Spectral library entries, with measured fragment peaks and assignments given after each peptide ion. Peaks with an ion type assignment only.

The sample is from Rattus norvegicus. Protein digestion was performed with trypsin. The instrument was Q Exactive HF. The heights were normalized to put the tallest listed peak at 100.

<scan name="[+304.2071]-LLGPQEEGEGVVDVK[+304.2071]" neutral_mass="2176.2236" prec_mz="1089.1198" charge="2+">
<mz_array>226.118 305.214 355.161 390.303 418.298 451.319 503.387 531.382 541.224 550.388 588.404 665.415 764.484 785.519 813.514 863.551 914.561 920.573 942.557 1049.616 1106.637 1128.622 1217.671 1229.669 1235.681 1257.664 1314.686 1346.714 1364.722 1385.758 1413.755 1512.823 1571.816 1589.833 1627.848 1646.854 1726.918 1741.926 1759.939</mz_array>
<intensity_array>4 27 4 30 100 68 8 87 4 81 51 55 43 5 23 10 6 42 30 9 43 9 5 5 22 28 21 4 14 8 33 20 4 32 50 43 14 4 26</intensity_array>
<assignment>"internal PQ" "tag ion" "internal PQE" "a(1)" "b(1)" "y(1)" "a(2)" "b(2)" "internal PQEEG" "y(2)" "b(3)" "y(3)" "y(4)" "a(5)" "b(5)" "y(5)" "a(6)" "y(6)" "b(6)" "y(7)" "y(8)" "b(8)" "y(9)-H2O" "a(9)" "y(9)" "b(9)" "b(10)" "y(10)-H2O" "y(10)" "a(11)" "b(11)" "b(12)" "y(12)-H2O" "y(12)" "b(13)" "y(13)" "b(14)" "y(14)-H2O" "y(14)"</assignment>
</scan>
Confidence in the match: 99%

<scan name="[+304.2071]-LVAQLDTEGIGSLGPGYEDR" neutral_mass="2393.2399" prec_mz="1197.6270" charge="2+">
<mz_array>175.119 290.146 305.214 390.303 418.298 419.188 489.371 517.366 560.409 562.213 582.252 588.404 688.467 716.462 719.298 736.326 776.320 793.347 801.551 829.546 889.405 906.431 944.573 993.463 1033.458 1045.620 1050.484 1156.652 1163.569 1174.664 1203.570 1220.590 1231.685 1316.774 1344.769 1349.632 1401.790 1432.667 1450.680 1470.811 1488.822 1548.688 1565.707 1583.894 1601.905 1658.928 1678.790 1789.827 1806.849 1877.886 1976.953 2394.243</mz_array>
<intensity_array>13 5 7 10 33 1 3 24 1 1 1 15 3 16 3 8 5 13 1 8 1 4 15 4 1 3 12 2 3 6 1 17 6 1 5 4 2 2 27 1 2 1 9 1 1 1 7 2 4 9 6 100</intensity_array>
<assignment>"y(1)" "y(2)" "tag ion" "a(1)" "b(1)" "y(3)" "a(2)" "b(2)" "a(3)" "internal PGYED" "y(4)" "b(3)" "a(4)" "b(4)" "y(6)-NH3" "y(6)" "y(7)-NH3" "y(7)" "a(5)" "b(5)" "y(8)-NH3" "y(8)" "b(6)" "y(9)" "y(10)-NH3" "b(7)" "y(10)" "b(8)-H2O" "y(11)" "b(8)" "y(12)-NH3" "y(12)" "b(9)" "a(10)" "b(10)" "y(13)" "b(11)" "y(14)-H2O" "y(14)" "b(12)-H2O" "b(12)" "y(15)-NH3" "y(15)" "b(13)-H2O" "b(13)" "b(14)" "y(16)" "y(17)-NH3" "y(17)" "y(18)" "y(19)" "precursor"</assignment>
</scan>
Confidence in the match: 99%

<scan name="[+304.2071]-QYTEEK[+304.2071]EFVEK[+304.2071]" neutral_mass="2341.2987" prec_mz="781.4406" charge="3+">
<mz_array>305.214 405.278 433.273 451.319 562.352 580.362 596.336 679.430 694.388 697.384 826.427 826.499 955.467 1488.819 1516.802 1635.885 1663.881 1734.960 1746.975 1762.949 1891.993 2342.302</mz_array>
<intensity_array>7 2 10 12 2 11 4 7 2 4 5 9 3 2 8 3 10 2 4 8 8 100</intensity_array>
<assignment>"tag ion" "a(1)" "b(1)" "y(1)" "y(2)-H2O" "y(2)" "b(2)" "y(3)" "b(6)^2+" "b(3)" "b(4)" "y(4)" "b(5)" "a(7)" "b(7)" "a(8)" "b(8)" "a(9)" "y(9)" "b(9)" "b(10)" "precursor"</assignment>
</scan>
Confidence in the match: 99%

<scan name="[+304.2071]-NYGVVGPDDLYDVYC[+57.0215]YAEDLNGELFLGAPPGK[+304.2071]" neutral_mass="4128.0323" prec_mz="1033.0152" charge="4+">
<mz_array>120.081 136.076 233.165 261.160 270.109 296.106 305.214 324.101 328.114 385.135 395.138 419.258 451.320 508.341 582.321 605.394 639.343 702.447 710.416 719.289 738.411 773.485 809.485 830.506 837.479 894.500 943.590 1090.658 1106.581 1221.608 1334.693 1497.756 1594.768 1612.782 1711.851 1874.915 2065.030</mz_array>
<intensity_array>4 5 1 1 1 1 1 3 3 9 1 3 4 8 3 32 6 100 4 3 31 4 2 9 48 14 3 2 3 12 9 4 1 7 5 2 6</intensity_array>
<assignment>"immonium F" "immonium Y" "internal LF-CO" "internal LF" "internal GPD" "internal YC[+57.0215]-CO" "tag ion" "internal YC[+57.0215]" "internal PDD" "internal GPDD" "internal C[+57.0215]YA" "b(1)" "y(1)" "y(2)" "b(2)" "y(3)" "b(3)" "y(4)" "a(4)" "internal PDDLYD" "b(4)" "y(5)" "a(5)" "y(6)" "b(5)" "b(6)" "y(7)" "y(8)" "b(8)" "b(9)" "b(10)" "b(11)" "b(12)-H2O" "b(12)" "b(13)" "b(14)" "precursor^2+"</assignment>
</scan>
Confidence in the match: 99%

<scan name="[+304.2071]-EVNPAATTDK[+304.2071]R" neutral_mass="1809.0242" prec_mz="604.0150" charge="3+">
<mz_array>175.119 305.214 406.261 434.257 533.325 590.394 607.421 619.373 647.368 815.459 823.499 886.491 907.517 924.543 978.552 995.580 1066.618 1146.645 1163.670 1203.617 1277.714 1376.783 1810.032</mz_array>
<intensity_array>10 7 3 12 7 2 35 2 30 6 2 4 3 5 3 8 4 3 35 10 18 13 100</intensity_array>
<assignment>"y(1)" "tag ion" "a(1)" "b(1)" "b(2)" "y(2)-NH3" "y(2)" "a(3)" "b(3)" "b(5)" "y(4)" "b(6)" "y(5)-NH3" "y(5)" "y(6)-NH3" "y(6)" "y(7)" "y(8)-NH3" "y(8)" "b(9)" "y(9)" "y(10)" "precursor"</assignment>
</scan>
Confidence in the match: 99%

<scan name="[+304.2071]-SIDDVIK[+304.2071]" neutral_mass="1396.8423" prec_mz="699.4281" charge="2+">
<mz_array>305.214 364.251 392.246 451.320 477.335 487.320 505.332 564.404 620.358 663.472 717.373 735.384 778.499 806.458 834.452 893.526 919.542 947.536 1006.611 1397.849</mz_array>
<intensity_array>10 3 13 32 3 1 7 17 18 17 1 51 14 4 35 9 3 24 6 100</intensity_array>
<assignment>"tag ion" "a(1)" "b(1)" "y(1)" "a(2)" "b(2)-H2O" "b(2)" "y(2)" "b(3)" "y(3)" "b(4)-H2O" "b(4)" "y(4)" "a(5)" "b(5)" "y(5)" "a(6)" "b(6)" "y(6)" "precursor"</assignment>
</scan>
Confidence in the match: 99%